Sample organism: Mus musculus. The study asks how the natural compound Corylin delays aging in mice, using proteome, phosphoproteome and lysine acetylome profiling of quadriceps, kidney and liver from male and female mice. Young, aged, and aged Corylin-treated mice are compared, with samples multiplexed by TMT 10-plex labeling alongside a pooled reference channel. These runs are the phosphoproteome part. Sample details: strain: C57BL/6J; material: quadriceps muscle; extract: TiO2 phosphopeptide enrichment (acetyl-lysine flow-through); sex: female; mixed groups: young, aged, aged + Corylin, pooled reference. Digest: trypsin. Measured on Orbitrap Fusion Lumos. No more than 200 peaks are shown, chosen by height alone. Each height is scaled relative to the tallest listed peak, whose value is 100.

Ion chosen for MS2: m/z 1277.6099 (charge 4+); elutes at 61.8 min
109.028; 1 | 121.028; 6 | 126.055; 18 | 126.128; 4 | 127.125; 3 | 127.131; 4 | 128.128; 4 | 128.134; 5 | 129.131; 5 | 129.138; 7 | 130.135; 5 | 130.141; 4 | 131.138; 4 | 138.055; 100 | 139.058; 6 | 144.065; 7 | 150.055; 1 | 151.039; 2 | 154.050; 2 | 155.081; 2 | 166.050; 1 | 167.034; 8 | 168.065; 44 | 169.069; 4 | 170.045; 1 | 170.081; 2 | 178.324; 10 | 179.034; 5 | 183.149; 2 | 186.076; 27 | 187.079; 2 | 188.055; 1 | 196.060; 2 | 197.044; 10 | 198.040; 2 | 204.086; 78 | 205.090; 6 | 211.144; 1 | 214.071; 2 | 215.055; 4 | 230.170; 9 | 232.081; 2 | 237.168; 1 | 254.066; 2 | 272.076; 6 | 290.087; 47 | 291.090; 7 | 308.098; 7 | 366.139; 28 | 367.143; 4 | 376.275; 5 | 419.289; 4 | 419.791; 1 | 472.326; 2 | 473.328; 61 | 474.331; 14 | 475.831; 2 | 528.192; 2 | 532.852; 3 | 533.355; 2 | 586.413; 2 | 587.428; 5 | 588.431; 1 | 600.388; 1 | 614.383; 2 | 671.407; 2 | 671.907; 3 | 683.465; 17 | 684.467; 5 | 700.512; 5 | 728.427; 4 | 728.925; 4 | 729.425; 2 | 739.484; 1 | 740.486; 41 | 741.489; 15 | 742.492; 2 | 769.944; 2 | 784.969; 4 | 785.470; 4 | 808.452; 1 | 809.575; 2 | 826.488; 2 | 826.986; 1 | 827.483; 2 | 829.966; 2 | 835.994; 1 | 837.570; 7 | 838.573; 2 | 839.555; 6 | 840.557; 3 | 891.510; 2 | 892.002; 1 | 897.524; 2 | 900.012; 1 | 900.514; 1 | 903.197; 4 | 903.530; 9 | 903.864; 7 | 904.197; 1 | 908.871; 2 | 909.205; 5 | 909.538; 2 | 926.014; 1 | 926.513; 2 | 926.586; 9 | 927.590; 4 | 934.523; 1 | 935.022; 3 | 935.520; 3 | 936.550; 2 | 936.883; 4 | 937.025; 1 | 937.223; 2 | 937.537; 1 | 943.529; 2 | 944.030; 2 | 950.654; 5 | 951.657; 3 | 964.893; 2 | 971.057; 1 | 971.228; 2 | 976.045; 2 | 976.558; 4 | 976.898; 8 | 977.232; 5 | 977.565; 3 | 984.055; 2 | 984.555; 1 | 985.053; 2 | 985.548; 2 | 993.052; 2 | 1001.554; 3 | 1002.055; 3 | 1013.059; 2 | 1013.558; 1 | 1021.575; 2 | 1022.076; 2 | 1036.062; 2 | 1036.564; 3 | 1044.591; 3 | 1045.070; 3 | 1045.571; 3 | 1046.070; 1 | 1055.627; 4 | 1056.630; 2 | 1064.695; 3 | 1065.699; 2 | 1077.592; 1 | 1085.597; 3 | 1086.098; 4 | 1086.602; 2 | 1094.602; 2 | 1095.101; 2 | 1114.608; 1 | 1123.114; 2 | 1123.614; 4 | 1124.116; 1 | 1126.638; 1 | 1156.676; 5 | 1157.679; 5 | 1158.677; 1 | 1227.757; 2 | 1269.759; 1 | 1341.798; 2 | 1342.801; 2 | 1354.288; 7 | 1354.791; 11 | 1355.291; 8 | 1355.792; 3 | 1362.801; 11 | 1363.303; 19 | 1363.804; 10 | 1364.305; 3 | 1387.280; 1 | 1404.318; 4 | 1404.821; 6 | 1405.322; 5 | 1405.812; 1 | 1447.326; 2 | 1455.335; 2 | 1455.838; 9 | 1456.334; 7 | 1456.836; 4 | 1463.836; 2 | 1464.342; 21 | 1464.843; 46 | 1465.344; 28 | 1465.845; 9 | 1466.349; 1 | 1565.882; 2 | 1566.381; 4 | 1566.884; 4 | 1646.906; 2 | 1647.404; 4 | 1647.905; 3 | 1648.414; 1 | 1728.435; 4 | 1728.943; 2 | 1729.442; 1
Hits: {"(tmt)-K(tmt)LHINYNNLTESVGPLPK(tmt) with an N-glycan of about 2383 Da, composition not settled": "90%"}
Measured neutral mass: 5106.410 Da
Annotation: 376.28 -> y1, 473.33 -> y2, 586.41 -> y3, 683.47 -> y4, 740.49 -> y5, 839.56 -> y6, 926.59 -> y7, 1055.63 -> y8, 1156.68 -> y9, 1013.06 -> y16++, 587.43 -> b1, 700.51 -> b2, 837.57 -> b3, 419.29 -> b3++, 950.65 -> b4, 475.83 -> b4++, 1064.70 -> b5, 532.85 -> b5++, 1227.76 -> b6, 614.38 -> b6++, 1341.80 -> b7, 671.41 -> b7++, 1455.84 -> b8, 728.43 -> b8++, 784.97 -> b9++, 943.53 -> b12++, 1021.58 -> b14++, 826.49 -> b10-H2O++, 935.02 -> b12-NH3++, 984.06 -> b13-H2O++, 809.58 -> a3, 138.06 -> HexNAc fragment oxonium, 144.07 -> HexNAc fragment oxonium, 168.07 -> HexNAc-2H2O oxonium, 186.08 -> HexNAc-H2O oxonium, 204.09 -> HexNAc oxonium, 290.09 -> NeuGc-H2O oxonium, 308.10 -> NeuGc oxonium, 366.14 -> HexHexNAc oxonium, 528.19 -> Hex2HexNAc oxonium, 908.87 -> Y0+++, 976.56 -> Y1+++, 1362.80 -> Y0++, 1464.34 -> Y1++, 1565.88 -> Y2++, 1646.91 -> Y3++, 155.08 -> internal GP, 183.15 -> internal PL-CO, 211.14 -> internal PL, 230.17 -> cleaved tag, 126.13 -> reporter ion, 127.13 -> reporter ion, 127.13 -> reporter ion, 128.13 -> reporter ion, 128.13 -> reporter ion, 129.13 -> reporter ion, 129.14 -> reporter ion, 130.14 -> reporter ion, 130.14 -> reporter ion, 131.14 -> reporter ion, 139.06 -> HexNAc fragment oxonium isotope, 169.07 -> HexNAc-2H2O oxonium isotope, 187.08 -> HexNAc-H2O oxonium isotope, 205.09 -> HexNAc oxonium isotope, 291.09 -> NeuGc-H2O oxonium isotope, 367.14 -> HexHexNAc oxonium isotope, 419.79 -> b3++ isotope, 474.33 -> y2 isotope, 533.36 -> b5++ isotope, 588.43 -> b1 isotope, 671.91 -> b7++ isotope, 684.47 -> y4 isotope, 728.93 -> b8++ isotope, 729.43 -> b8++ 2nd isotope, 741.49 -> y5 isotope, 742.49 -> y5 2nd isotope, 785.47 -> b9++ isotope, 826.99 -> b10-H2O++ isotope, 827.48 -> b10-H2O++ 2nd isotope, 838.57 -> b3 isotope, 840.56 -> y6 isotope, 909.21 -> Y0+++ isotope, 909.54 -> Y0+++ 2nd isotope, 927.59 -> y7 isotope, 935.52 -> b12-NH3++ isotope, 944.03 -> b12++ isotope, 951.66 -> b4 isotope, 976.90 -> Y1+++ isotope, 977.23 -> Y1+++ 2nd isotope, 977.57 -> Y1+++ 3rd isotope, 984.56 -> b13-H2O++ isotope, 985.05 -> b13-H2O++ 2nd isotope, 985.55 -> b13-H2O++ 3rd isotope, 1013.56 -> y16++ isotope, 1022.08 -> b14++ isotope, 1056.63 -> y8 isotope, 1065.70 -> b5 isotope, 1157.68 -> y9 isotope, 1158.68 -> y9 2nd isotope, 1342.80 -> b7 isotope, 1363.30 -> Y0++ isotope, 1363.80 -> Y0++ 2nd isotope, 1364.31 -> Y0++ 3rd isotope, 1456.84 -> b8 isotope, 1464.84 -> Y1++ isotope, 1465.34 -> Y1++ 2nd isotope, 1465.85 -> Y1++ 3rd isotope, 1566.38 -> Y2++ isotope, 1566.88 -> Y2++ 2nd isotope, 1647.40 -> Y3++ isotope, 1647.91 -> Y3++ 2nd isotope, 1648.41 -> Y3++ 3rd isotope